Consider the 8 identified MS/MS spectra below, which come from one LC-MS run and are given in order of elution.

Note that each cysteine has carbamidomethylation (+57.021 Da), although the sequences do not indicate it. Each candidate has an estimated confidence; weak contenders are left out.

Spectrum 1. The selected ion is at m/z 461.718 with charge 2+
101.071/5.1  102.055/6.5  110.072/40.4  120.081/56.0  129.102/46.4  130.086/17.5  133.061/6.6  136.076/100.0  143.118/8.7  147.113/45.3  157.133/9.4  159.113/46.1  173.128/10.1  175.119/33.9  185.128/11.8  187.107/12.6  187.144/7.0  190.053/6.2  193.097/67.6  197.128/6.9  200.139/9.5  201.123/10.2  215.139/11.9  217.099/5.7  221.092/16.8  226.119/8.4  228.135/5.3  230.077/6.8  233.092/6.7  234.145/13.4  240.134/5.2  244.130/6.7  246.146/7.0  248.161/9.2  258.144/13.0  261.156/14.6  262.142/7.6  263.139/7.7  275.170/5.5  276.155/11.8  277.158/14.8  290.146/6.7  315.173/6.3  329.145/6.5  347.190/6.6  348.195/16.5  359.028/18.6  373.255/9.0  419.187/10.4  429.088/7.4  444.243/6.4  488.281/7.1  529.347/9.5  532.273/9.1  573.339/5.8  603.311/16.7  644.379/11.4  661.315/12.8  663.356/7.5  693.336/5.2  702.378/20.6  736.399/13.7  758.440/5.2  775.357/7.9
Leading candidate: FNELEDR - very likely
Intensity explained: 15%
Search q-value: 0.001
Order taken from the database: none
Peak identities:
y1 175.119
y2 290.146
y3 419.187
y4 532.273
y5 661.315
y6 775.357
E immonium 102.055
F immonium 120.081

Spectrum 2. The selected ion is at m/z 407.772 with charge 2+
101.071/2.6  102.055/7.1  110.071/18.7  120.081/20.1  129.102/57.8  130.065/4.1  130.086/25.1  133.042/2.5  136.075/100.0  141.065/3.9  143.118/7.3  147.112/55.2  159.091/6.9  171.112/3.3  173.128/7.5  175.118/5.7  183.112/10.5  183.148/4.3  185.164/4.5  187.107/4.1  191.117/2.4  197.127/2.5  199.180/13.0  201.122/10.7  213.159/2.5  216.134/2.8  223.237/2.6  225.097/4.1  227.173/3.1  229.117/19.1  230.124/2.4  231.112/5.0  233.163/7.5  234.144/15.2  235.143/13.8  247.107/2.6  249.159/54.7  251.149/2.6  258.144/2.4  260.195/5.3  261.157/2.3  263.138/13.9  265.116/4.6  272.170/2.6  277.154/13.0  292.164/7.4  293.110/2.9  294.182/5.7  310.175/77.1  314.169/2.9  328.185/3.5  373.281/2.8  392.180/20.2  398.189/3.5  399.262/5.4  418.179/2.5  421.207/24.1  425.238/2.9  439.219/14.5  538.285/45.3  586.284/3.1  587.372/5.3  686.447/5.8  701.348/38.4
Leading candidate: KVVDILK - very likely
Intensity explained: 20%
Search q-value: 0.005
Order taken from the database: V3-D4
Peak identities:
y1 147.112
y2 260.195
y3 373.281
y5 587.372
y6 686.447
y1-H2O 129.102
y1-NH3 130.086
b4-NH3 425.238
parent-NH3++ 399.262

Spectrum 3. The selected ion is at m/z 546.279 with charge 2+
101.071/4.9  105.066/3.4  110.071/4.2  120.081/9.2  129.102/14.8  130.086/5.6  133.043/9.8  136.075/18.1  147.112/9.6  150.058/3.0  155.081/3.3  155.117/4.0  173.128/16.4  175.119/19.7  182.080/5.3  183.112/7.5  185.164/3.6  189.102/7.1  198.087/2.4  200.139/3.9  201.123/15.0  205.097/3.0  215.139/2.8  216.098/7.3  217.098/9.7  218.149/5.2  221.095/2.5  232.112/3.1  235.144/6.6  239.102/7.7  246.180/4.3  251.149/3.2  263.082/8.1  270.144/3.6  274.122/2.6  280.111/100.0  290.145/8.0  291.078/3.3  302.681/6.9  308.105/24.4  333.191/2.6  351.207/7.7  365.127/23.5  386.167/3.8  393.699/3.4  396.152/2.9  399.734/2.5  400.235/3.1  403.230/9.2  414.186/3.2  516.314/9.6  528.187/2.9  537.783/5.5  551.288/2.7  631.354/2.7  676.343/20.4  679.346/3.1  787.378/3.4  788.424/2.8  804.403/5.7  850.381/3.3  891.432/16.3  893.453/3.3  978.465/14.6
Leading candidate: LSSQCLIDR - near certain
Intensity explained: 31%
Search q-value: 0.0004
Order taken from the database: none
Peak identities:
y1 175.119
y2 290.145
y3 403.230
y4 516.314
y5 676.343
y6 804.403
y7 891.432
y8 978.465
b2 201.123
y6-NH3 787.378
y6-H2O++ 393.699
b2-H2O 183.112
b3-H2O 270.144
a2 173.128
Q immonium 101.071
C(cam) immonium 133.043

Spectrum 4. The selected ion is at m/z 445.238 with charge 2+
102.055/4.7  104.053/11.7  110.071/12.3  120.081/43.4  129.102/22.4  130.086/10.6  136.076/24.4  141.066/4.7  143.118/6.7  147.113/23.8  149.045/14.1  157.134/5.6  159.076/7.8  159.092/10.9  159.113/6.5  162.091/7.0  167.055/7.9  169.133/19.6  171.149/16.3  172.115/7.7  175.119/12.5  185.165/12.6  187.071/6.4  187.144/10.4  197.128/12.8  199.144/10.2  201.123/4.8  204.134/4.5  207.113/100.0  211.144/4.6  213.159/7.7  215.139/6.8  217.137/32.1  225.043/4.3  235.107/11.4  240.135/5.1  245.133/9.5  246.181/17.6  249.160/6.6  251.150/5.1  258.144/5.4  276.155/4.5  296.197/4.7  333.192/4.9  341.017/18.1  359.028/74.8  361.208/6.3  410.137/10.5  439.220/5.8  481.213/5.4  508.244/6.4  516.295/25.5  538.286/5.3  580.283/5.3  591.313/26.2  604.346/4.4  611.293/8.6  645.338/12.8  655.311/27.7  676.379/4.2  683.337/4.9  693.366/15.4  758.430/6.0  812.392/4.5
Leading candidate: MLEPIMR - very likely
Intensity explained: 14%
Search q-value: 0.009
Order taken from the database: P4-M6
Peak identities:
y1 175.119
y4 516.295
y5 645.338
y6 758.430
b2 245.133
a2 217.137
E immonium 102.055
M immonium 104.053

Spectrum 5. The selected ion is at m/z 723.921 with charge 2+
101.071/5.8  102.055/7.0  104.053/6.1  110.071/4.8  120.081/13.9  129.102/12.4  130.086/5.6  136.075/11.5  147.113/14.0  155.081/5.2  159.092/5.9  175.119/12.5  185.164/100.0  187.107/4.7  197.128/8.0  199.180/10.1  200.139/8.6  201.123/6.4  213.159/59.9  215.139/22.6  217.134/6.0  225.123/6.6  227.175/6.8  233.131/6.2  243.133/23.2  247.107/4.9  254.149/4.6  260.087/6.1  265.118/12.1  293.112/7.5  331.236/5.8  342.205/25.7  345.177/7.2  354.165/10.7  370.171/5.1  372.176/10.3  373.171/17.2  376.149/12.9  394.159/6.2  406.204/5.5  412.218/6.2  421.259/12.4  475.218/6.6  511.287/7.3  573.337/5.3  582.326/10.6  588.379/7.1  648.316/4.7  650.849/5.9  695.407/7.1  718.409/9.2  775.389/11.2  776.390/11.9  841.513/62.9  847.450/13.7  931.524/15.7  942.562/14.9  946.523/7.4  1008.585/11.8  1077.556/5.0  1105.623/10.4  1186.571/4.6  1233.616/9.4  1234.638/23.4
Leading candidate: VIEYTPGVSAVAIK - very likely
Intensity explained: 58%
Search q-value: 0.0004
Order taken from the database: V1-I2, P6-V11, A12-I13
Peak identities:
y1 147.113
y3 331.236
y9 841.513
y9++ 421.259
y10 942.562
y11 1105.623
b2 213.159
b3 342.205
y1-H2O 129.102
y1-NH3 130.086
a2 185.164
int PG 155.081
int VS 187.107
int IE-CO 215.139
int IE-H2O 225.123
int IE 243.133
int YT-H2O 247.107
int PGV 254.149
int YT 265.118
int EY 293.112
int EYT-H2O 376.149
int EYT 394.159
int PGVSA 412.218
int PGVSAV 511.287
E immonium 102.055
Y immonium 136.075

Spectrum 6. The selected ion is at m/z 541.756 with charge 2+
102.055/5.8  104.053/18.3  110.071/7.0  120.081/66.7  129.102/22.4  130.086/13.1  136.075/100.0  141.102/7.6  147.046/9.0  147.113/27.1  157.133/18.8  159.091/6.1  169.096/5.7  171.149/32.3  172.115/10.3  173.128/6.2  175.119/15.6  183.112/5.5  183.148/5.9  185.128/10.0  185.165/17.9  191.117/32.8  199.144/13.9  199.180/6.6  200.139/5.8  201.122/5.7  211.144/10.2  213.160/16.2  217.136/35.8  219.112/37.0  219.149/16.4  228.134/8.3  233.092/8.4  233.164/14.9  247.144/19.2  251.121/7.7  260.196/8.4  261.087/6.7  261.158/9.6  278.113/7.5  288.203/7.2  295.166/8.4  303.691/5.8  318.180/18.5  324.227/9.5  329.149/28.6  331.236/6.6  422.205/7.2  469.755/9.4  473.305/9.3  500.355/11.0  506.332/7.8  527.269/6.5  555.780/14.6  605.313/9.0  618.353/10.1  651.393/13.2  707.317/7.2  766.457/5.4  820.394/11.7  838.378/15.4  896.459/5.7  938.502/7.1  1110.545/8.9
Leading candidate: MLDGMLSMGK - very likely
Intensity explained: 15%
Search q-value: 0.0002
Order taken from the database: M1-L2, D3-L6, S7-G9
Peak identities:
y1 147.113
y4 422.205
y8 838.378
y1-H2O 129.102
y1-NH3 130.086
a2 217.136
M immonium 104.053

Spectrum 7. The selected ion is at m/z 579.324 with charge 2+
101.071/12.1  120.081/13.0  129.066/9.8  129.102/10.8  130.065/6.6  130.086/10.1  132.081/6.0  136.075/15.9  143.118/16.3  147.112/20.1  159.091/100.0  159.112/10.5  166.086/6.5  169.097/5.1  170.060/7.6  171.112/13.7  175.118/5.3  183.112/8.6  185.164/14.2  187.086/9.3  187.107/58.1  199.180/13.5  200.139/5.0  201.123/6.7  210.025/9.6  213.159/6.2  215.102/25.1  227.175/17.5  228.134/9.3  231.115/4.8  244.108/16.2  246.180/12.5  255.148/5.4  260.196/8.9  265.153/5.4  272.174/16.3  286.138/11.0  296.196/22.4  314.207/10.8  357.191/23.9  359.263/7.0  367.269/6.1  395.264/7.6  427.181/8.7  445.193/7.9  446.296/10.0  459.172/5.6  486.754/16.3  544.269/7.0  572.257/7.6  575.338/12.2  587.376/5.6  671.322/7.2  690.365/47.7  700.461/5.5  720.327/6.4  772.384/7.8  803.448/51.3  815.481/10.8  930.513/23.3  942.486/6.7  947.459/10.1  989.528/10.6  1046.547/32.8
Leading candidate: GAVDDLDLVIK - very likely
Intensity explained: 15%
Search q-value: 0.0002
Order taken from the database: G1-A2, D7-L8
Peak identities:
y1 147.112
y2 260.196
y3 359.263
y5 587.376
y6 700.461
y7 815.481
y8 930.513
b2 129.066
b3 228.134
y1-H2O 129.102
y1-NH3 130.086
a2 101.071
a3 200.139

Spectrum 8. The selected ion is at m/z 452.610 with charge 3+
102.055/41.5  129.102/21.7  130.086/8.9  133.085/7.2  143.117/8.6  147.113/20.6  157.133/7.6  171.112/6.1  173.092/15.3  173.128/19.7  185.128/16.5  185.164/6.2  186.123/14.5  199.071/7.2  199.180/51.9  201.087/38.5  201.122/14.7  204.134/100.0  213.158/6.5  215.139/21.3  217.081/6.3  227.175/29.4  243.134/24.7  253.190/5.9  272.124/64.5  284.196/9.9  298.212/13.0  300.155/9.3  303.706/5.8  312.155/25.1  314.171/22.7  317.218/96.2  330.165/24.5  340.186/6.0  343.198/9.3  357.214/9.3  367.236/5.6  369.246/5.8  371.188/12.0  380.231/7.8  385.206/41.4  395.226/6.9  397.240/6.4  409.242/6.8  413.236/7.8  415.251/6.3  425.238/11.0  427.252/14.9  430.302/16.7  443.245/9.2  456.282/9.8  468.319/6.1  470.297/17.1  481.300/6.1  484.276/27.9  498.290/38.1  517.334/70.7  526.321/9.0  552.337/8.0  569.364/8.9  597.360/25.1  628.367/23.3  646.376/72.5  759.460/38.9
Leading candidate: LLAEAVLESIIGK - near certain
Intensity explained: 88%
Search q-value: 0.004
Order taken from the database: none
Peak identities:
y1 147.113
y2 204.134
y3 317.218
y4 430.302
y5 517.334
y6 646.376
y7 759.460
y7++ 380.231
b2 227.175
b3 298.212
b4 427.252
b5 498.290
b6 597.360
y1-H2O 129.102
y1-NH3 130.086
y2-H2O 186.123
y6-H2O 628.367
y9-H2O++ 456.282
b4-H2O 409.242
a2 199.180
a5 470.297
a6 569.364
int AV-CO 143.117
int LA-CO 157.133
int AV 171.112
int AE-CO 173.092
int SI-CO 173.128
int LA 185.128
int VL-CO 185.164
int ES-H2O 199.071
int AE 201.087
int SI 201.122
int VL 213.158
int LE-CO 215.139
int ES 217.081
int LE 243.134
int AEA 272.124
int AVL 284.196
int EAV 300.155
int LES-H2O 312.155
int LAE 314.171
int LES 330.165
int LAEA 385.206
int EAVL 413.236
E immonium 102.055

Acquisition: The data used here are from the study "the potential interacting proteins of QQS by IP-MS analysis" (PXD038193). The sample derives from Arabidopsis thaliana. Proteolytic enzyme: trypsin. Instrument = LTQ; fragmentation = HCD.